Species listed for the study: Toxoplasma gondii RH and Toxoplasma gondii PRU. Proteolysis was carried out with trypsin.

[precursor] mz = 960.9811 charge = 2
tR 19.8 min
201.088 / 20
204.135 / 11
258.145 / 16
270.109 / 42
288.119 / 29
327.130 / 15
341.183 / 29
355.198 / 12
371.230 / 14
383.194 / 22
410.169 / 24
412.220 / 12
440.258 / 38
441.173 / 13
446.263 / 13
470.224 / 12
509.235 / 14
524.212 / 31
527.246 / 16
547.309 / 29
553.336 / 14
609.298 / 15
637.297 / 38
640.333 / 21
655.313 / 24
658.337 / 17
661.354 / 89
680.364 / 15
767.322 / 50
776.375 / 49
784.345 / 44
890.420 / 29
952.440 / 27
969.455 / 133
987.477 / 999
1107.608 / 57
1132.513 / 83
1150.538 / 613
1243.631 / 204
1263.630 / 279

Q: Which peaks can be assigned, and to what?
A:
y2: 204.135
y4: 446.263
y5: 547.309
y6: 661.354
y7: 776.375
y8: 890.420
y9: 987.477
y10: 1150.538
y11: 1263.630
b2: 201.088
b3: 288.119
b7: 658.337
y9-H2O: 969.455
b3-H2O: 270.109
b4-H2O: 383.194
b5-H2O: 470.224
b7-H2O: 640.333
internal-SAV: 258.145
internal-PND: 327.130
internal-ISAV: 371.230
internal-PNDN: 441.173

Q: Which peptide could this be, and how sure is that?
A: AESISAVLYPNDNTLEGK
Confidence: 99%